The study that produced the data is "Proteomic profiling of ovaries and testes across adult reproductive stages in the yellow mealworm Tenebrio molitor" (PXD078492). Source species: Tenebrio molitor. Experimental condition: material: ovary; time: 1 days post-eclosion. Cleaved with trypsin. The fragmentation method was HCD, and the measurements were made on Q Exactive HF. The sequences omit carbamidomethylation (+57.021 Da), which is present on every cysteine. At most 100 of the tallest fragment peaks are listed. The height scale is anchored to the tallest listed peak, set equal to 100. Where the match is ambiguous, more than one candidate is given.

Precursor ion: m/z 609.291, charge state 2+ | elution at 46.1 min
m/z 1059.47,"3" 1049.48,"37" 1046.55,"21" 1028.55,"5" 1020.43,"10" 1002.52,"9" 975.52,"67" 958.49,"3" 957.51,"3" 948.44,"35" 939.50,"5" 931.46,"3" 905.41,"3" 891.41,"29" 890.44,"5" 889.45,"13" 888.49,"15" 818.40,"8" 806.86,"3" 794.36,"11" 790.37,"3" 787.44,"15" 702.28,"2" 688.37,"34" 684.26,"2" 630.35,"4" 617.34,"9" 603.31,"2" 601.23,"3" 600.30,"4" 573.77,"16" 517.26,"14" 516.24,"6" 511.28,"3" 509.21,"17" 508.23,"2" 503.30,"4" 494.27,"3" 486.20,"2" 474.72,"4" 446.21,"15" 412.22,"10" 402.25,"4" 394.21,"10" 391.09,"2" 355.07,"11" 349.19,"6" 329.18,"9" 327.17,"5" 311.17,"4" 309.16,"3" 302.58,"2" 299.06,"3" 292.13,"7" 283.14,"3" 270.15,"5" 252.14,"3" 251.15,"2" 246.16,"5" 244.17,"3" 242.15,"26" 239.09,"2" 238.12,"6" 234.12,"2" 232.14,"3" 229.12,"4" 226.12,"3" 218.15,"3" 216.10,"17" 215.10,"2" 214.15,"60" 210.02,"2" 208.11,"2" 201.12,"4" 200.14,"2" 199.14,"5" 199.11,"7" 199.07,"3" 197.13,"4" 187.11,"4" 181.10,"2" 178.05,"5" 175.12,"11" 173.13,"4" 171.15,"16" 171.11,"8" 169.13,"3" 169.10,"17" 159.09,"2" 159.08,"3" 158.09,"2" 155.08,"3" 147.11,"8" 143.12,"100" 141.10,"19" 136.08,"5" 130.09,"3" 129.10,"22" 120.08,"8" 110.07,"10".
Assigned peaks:
175.12  y1
349.19  y3
509.21  y4
794.36  y6
891.41  y7
446.21  y7^2+
948.44  y8
474.72  y8^2+
1049.48  y9
573.77  y10^2+
169.10  b2
270.15  b3
327.17  b4
158.09  y1-NH3
516.24  y9-H2O^2+
252.14  b3-H2O
309.16  b4-H2O
141.10  a2
242.15  a3
159.09  immonium W
Peptide: APTGPWVCSSR [high, 99%]
Modifications: only the fixed ones | Calculated monoisotopic mass: 1216.5659 Da | Bond coverage: 8 of 10 | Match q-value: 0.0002 | Protein: WAP domain-containing protein (GEV33_004889, A0A8J6HPD8) | Position in protein: 222-232 | Species: Tenebrio molitor | Precursor neutral mass: 1216.567 Da